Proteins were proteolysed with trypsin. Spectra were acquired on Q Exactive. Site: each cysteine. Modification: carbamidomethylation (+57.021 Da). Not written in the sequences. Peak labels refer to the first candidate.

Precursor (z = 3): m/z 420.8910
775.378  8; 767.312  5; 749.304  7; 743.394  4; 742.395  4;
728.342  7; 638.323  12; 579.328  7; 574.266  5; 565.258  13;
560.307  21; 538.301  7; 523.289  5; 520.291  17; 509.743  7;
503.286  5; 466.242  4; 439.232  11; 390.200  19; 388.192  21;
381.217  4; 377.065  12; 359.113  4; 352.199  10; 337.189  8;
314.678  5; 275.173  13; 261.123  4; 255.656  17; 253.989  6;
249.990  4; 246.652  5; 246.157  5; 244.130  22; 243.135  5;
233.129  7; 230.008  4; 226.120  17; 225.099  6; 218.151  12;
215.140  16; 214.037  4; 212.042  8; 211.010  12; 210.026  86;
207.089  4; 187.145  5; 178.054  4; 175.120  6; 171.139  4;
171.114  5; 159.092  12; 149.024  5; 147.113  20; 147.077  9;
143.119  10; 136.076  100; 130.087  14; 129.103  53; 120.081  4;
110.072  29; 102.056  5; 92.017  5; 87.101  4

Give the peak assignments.
ion	m/z
imm H	110.072
imm Y	136.076
y1	147.077
a2	187.145
b2	215.140
y2	275.173
b3	352.199
y3	390.200
b4	439.232
y4	503.286
b5-H2O	520.291
b5	538.301
y5	560.307

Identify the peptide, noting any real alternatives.
TLHSVYGLDKQ [very strong]

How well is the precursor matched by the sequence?
The mass error is +0.1 ppm, as the calculated m/z is 420.8909.

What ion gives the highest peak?
The annotation at m/z 136.076 is imm Y, which stands for the immonium ion of tyrosine.

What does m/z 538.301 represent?
The identity of the m/z 538.301 peak is b5: the first 5 residues (TLHSV), charge 1+.

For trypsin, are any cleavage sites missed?
1, C-terminal to K10.